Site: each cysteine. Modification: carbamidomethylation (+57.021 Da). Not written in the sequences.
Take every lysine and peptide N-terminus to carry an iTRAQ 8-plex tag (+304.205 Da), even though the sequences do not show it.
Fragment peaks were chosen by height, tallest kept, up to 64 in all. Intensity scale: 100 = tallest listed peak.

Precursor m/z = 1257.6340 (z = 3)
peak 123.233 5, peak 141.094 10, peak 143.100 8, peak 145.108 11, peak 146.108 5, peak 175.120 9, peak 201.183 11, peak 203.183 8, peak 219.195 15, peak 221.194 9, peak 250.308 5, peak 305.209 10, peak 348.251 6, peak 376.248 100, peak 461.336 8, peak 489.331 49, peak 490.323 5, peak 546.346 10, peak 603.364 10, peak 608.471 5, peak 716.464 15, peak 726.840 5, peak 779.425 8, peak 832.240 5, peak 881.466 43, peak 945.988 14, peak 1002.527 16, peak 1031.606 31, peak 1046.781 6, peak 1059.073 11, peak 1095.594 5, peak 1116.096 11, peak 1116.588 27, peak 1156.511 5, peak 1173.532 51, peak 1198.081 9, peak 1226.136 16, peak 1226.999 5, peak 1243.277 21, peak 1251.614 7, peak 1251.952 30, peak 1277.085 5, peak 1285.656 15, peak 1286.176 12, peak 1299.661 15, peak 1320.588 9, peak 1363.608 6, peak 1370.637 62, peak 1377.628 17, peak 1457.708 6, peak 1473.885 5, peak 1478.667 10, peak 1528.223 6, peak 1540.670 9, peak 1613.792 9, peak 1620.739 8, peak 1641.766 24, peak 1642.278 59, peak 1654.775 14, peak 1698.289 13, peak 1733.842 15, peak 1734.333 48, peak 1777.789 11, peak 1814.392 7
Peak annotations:
m/z 175.120: y1
m/z 305.209: intact tag
m/z 348.251: a1
m/z 376.248: b1
m/z 461.336: a2
m/z 489.331: b2
m/z 546.346: b3
m/z 716.464: b5
m/z 881.466: b15^2+
m/z 945.988: b16^2+
m/z 1002.527: b17^2+
m/z 1031.606: b8
m/z 1059.073: b18^2+
m/z 1116.096: b19^2+
m/z 1116.588: b19^2+ isotope
m/z 1156.511: y10-NH3
m/z 1173.532: y10
m/z 1226.136: b21^2+
m/z 1251.614: p-H2O^3+
m/z 1251.952: p-NH3^3+
m/z 1299.661: b22^2+
m/z 1320.588: y11
m/z 1370.637: y24^2+
m/z 1377.628: y12
m/z 1478.667: y26^2+
m/z 1528.223: y27^2+
m/z 1540.670: y13
m/z 1641.766: y30^2+
m/z 1642.278: y30^2+ isotope
m/z 1698.289: y31^2+
Putative IDs:
  AIGGLVTDGSVRDTDEIINYGFPCFAYSTTAR, very likely
Modified residues: only the fixed ones | Molecular formula: C159[13C]7H256N43[15N]O54S | Calculated monoisotopic mass: 3769.8564 Da | Precursor error: +6.3 ppm | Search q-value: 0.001 | From protein: Demethylmenaquinone methyltransferase (PTTT1_LOCUS46377, A0A8J9T519) | Protein positions: 139-170 | Measured neutral mass: 3769.880 Da | Residues whose order the peaks leave open: G4-L5, T7-D8, G9-D15, P23-A31

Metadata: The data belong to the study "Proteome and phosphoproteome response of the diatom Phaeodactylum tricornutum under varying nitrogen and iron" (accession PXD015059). This sample is of Phaeodactylum tricornutum origin. Conditions of this sample: material: cells. Protein digestion was performed with trypsin. Tandem mass spectra were obtained on LTQ Orbitrap Velos.